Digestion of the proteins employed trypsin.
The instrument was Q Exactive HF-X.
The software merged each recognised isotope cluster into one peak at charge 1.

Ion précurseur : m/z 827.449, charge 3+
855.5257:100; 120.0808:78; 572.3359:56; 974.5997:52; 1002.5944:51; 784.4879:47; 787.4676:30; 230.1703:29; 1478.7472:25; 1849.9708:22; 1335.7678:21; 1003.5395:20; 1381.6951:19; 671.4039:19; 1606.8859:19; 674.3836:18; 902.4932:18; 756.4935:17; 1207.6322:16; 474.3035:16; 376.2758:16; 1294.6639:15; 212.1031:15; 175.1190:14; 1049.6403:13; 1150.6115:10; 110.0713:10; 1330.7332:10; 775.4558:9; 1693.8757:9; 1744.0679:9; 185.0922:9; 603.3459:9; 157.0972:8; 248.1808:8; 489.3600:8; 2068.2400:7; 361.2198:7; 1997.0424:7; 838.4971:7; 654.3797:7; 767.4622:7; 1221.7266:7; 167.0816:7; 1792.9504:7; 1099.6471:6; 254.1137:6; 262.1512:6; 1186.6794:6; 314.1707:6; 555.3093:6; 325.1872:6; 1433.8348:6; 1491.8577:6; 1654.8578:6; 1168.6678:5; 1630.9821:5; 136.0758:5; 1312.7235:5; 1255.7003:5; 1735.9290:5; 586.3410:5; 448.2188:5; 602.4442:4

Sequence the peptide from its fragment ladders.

The precursor has m/z 827.449 and charge 3+, which gives a neutral mass of 2479.325 Da.

In the y series, reading runs from the C-terminus and begins at water plus a proton (19.018):
y1 175.1190: +156.1012 = R
y2 262.1512: +87.0322 = S
y3 361.2198: +99.0686 = V
y4 474.3035: +113.0837 = L/I
y5 603.3459: +129.0424 = E
y6 674.3836: +71.0377 = A
y7 787.4676: +113.0840 = L/I
y8 902.4932: +115.0256 = D
y9 1003.5395: +101.0463 = T
y10 1150.6115: +147.0720 = F
y11 1207.6322: +57.0207 = G
y12 1294.6639: +87.0317 = S
y13 1381.6951: +87.0312 = S
y14 1478.7472: +97.0521 = P
Subtract the last y ion from the whole peptide (MH+): 1001.59 = a stretch of undetermined residues

Stepping through the b ions from the N-terminus, beginning from a proton (1.007):
b? 572.3359: +571.3286 = a mass that would fit R + W, after taking off the terminal +229.16
b? 671.4039: +99.0680 = V
b? 784.4879: +113.0840 = L/I
b? 855.5257: +71.0378 = A
b? 1002.5944: +147.0687 = F
b? 1099.6471: +97.0527 = P
b? 1186.6794: +87.0323 = S
b? 1330.7332: +144.0538 = a mass that would fit G + S
b? 1693.8757: +363.1425 = a stretch of undetermined residues

So far the sequence reads <gap 571.3286>VLAFPSSGFTDLAELVSR, with masses in place of the unread parts. Read L as L or I.

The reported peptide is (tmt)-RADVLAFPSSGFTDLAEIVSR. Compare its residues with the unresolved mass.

- (tmt)-RAD: calculated 571.328, observed 571.3286
Its calculated mass is 2479.327 Da, and the precursor gives 2479.325.

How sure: secure
Peak labels:
175.1190  y1+
262.1512  y2+
361.2198  y3+
474.3035  y4+
603.3459  y5+
674.3836  y6+
787.4676  y7+
902.4932  y8+
1003.5395  y9+
1150.6115  y10+
1207.6322  y11+
1294.6639  y12+
1381.6951  y13+
1478.7472  y14+
572.3359  b3+
671.4039  b4+
784.4879  b5+
855.5257  b6+
1002.5944  b7+
1099.6471  b8+
1186.6794  b9+
1330.7332  b11+
1693.8757  b14+
555.3093  b3-NH3+
654.3797  b4-NH3+
767.4622  b5-NH3+
838.4971  b6-NH3+
1168.6678  b9-H2O+
1255.7003  b10-H2O+
1312.7235  b11-H2O+
756.4935  a5+
974.5997  a7+
157.0972  int(PS-CO)
167.0816  int(PS-H2O)
185.0922  int(PS)
314.1707  int(LAE)
120.0808  imm F
230.1703  cleaved tag